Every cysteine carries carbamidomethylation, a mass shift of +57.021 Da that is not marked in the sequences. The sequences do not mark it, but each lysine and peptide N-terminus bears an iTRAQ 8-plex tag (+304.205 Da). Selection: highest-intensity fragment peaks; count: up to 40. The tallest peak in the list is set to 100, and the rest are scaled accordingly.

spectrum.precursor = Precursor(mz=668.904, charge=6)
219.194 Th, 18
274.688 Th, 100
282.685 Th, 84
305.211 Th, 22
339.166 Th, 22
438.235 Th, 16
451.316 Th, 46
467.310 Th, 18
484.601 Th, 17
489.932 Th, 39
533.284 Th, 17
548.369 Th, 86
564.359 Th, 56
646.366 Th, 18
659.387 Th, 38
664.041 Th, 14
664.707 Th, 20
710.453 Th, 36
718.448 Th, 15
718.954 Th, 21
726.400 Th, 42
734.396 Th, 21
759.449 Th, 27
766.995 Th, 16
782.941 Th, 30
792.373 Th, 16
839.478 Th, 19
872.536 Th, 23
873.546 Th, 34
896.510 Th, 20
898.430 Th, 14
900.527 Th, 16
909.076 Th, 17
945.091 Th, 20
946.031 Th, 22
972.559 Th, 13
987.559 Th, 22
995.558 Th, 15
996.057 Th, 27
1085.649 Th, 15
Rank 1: no peptide assigned

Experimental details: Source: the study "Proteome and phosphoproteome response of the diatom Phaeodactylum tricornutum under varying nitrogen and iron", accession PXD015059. Derived from Phaeodactylum tricornutum. The sample: material: cells. Digest: trypsin. Analysis was carried out on LTQ Orbitrap Velos.